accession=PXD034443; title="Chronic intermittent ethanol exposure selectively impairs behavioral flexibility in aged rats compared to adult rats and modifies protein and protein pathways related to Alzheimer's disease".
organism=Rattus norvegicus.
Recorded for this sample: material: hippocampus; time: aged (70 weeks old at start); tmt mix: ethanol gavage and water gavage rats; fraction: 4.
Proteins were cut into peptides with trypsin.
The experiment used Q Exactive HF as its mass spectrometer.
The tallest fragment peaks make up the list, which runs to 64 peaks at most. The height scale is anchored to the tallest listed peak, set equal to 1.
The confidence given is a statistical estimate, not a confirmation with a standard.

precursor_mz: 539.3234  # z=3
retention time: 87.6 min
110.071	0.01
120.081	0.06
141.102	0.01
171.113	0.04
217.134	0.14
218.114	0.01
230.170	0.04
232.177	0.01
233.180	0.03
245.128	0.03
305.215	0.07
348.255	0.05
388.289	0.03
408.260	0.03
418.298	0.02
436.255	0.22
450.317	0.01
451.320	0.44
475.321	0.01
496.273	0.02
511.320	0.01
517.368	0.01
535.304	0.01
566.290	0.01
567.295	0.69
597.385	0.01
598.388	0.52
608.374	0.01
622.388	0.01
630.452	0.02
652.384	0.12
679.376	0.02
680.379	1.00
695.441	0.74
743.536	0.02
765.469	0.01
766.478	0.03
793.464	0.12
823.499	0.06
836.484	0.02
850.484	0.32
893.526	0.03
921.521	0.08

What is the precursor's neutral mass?
Using (m/z − 1.00728) × 3, the mass is 1614.948 Da.

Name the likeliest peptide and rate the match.
(+304.21)-MMIIGAPFK(+304.21)
Assignment confidence: very strong

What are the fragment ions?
{"120.081": "imm(F)", "171.113": "IG internal", "217.134": "PF-CO internal", "245.128": "PF internal", "305.215": "cleaved tag", "408.260": "a1", "436.255": "b1", "451.320": "y1", "567.295": "b2", "598.388": "y2", "652.384": "a3", "680.379": "b3", "695.441": "y3", "765.469": "a4", "766.478": "y4", "793.464": "b4", "823.499": "y5", "850.484": "b5", "893.526": "a6", "921.521": "b6"}

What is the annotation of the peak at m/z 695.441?
The ion at m/z 695.441 is y3, corresponding to the last 3 residues (PFK), charge 1+.

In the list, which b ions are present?
b1, b2, b3, b4, b5 and b6.

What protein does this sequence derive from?
Glutathione S-transferase alpha-4 (Gsta4, P14942), residues 104 to 112; the same sequence is also encoded elsewhere (other genes: 1).